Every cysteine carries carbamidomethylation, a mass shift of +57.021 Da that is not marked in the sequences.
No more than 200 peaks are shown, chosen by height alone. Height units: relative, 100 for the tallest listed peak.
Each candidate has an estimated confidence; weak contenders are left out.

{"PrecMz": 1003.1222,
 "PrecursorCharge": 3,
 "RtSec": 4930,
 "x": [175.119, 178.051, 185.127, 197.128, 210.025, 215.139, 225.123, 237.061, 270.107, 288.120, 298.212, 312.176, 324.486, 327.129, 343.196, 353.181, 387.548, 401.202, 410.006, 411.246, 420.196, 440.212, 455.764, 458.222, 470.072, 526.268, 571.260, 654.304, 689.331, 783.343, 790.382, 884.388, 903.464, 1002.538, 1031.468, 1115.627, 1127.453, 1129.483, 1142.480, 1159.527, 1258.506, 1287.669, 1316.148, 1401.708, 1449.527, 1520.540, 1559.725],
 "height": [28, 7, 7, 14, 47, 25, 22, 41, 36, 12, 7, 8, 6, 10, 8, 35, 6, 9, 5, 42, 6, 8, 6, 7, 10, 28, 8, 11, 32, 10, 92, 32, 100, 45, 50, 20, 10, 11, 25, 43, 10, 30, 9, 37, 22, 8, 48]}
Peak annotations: 175.12: y1, 312.18: y2, 411.25: y3, 526.27: y4, 689.33: y5, 790.38: y6, 903.46: y7, 1115.63: y9, 1287.67: y11, 1401.71: y12, 458.22: b4, 225.12: b2-18, 353.18: b3-18, 440.21: b4-18, 215.14: a2, 343.20: a3
Likeliest peptide: ELQSQCESCGEQGLNGDLVITYDVHR (high, 90%)
Modified residues: only the fixed ones | Molecular formula: C123H195N37O47S2 | Calculated monoisotopic mass: 3006.3447 Da | Precursor mass error: +0.0 ppm | Share of listed intensity explained: 48% | Backbone bonds with an ion: 11 of 25 | Observed mass: 3006.345 Da | Order not fixed by the main ion series: E1-S4, Q5-L14, G16-D17, L18-V19

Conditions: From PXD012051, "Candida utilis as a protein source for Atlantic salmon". Species: Salmo salar. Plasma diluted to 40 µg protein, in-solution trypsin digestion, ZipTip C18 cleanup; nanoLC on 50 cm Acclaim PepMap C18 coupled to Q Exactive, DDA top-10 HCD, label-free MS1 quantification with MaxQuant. Experimental condition: material: blood plasma. Protease used: trypsin. Measured on Q Exactive.